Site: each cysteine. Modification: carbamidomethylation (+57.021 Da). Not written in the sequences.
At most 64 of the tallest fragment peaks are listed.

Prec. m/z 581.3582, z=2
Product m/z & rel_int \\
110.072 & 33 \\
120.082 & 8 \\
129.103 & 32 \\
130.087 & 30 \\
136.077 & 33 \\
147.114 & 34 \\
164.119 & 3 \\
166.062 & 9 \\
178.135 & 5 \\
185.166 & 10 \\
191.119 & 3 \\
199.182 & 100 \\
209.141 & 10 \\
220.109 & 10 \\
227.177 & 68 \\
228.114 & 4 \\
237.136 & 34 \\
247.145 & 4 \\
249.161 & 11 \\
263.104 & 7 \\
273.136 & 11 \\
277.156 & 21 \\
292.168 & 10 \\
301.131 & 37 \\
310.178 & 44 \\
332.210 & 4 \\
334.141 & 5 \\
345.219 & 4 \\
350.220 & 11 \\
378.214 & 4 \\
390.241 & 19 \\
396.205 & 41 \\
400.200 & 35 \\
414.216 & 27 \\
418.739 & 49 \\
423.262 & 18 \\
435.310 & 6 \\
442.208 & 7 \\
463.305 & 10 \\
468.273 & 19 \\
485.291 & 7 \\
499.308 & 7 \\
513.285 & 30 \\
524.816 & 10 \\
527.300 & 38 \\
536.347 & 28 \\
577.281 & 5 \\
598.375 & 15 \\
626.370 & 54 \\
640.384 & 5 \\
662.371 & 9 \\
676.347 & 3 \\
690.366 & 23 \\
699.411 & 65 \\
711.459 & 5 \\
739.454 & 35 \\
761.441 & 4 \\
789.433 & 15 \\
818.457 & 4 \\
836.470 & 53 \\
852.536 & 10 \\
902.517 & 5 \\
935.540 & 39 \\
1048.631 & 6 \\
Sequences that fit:
1) ILVHYLLYK, 99%
Modified residues: none; Calculated monoisotopic mass: 1160.6958 Da; Error: +5.2 ppm; Bond coverage: 8 of 8; Protein match: Melanoma-associated antigen B10 (MAGEB10, Q96LZ2); Species: Homo sapiens
Marked peaks:
immonium H: 110.072
y1-H2O: 129.103
y1-NH3: 130.087
immonium Y: 136.077
y1: 147.114
a2: 199.182
int VH-CO: 209.141
b2: 227.177
int VH: 237.136
int YL-CO: 249.161
int HY-CO: 273.136
int YL: 277.156
y2-H2O: 292.168
int HY: 301.131
y2: 310.178
int LVH: 350.220
int YLL: 390.241
int VHY: 400.200
int HYL: 414.216
y6 2+: 418.739
y3: 423.262
a4: 435.310
b4: 463.305
y7 2+: 468.273
int LVHY: 513.285
y8 2+: 524.816
int HYLL: 527.300
y4: 536.347
a5: 598.375
b5: 626.370
y5: 699.411
a6: 711.459
b6: 739.454
y6: 836.470
b7: 852.536
y7: 935.540
y8: 1048.631

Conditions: The sample was prepared from Homo sapiens. Peptides were fragmented with HCD.